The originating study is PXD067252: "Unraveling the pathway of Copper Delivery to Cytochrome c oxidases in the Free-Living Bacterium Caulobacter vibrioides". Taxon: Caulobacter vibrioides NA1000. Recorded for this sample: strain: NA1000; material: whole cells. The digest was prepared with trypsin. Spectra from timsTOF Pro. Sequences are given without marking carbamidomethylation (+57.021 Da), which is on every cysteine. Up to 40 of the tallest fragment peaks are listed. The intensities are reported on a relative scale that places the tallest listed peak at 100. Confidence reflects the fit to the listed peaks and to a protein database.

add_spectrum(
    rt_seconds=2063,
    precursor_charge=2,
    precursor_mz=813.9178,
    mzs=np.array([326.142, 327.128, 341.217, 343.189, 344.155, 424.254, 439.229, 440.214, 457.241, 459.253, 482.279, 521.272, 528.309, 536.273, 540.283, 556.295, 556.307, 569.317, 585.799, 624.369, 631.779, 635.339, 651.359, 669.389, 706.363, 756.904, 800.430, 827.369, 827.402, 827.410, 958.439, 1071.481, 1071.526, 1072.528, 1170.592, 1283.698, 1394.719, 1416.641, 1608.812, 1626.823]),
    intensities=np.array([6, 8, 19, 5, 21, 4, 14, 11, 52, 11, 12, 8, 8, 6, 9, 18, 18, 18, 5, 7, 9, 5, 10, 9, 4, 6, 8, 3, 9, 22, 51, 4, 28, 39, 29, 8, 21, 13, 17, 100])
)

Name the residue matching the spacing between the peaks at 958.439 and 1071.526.
Delta = 113.087; match: leucine or isoleucine (L/I) (residue mass 113.084).

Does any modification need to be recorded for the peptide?
Negative.

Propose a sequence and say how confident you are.
NTQLVLMEESHLGR (0.99)

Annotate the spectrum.
482.279: y4; 569.317: y5; 827.402: y7; 958.439: y8; 1071.526: y9; 536.273: y9^2+; 1170.592: y10; 585.799: y10^2+; 1283.698: y11; 706.363: y12^2+; 756.904: y13^2+; 344.155: b3; 457.241: b4; 556.307: b5; 669.389: b6; 800.430: b7; 1394.719: y12-17; 326.142: b3-18; 327.128: b3-17; 439.229: b4-18; 440.214: b4-17; 1626.823: precursor; 341.217: QLV internal

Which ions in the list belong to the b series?
b3, b4, b5, b6 and b7.

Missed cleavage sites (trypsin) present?
Zero.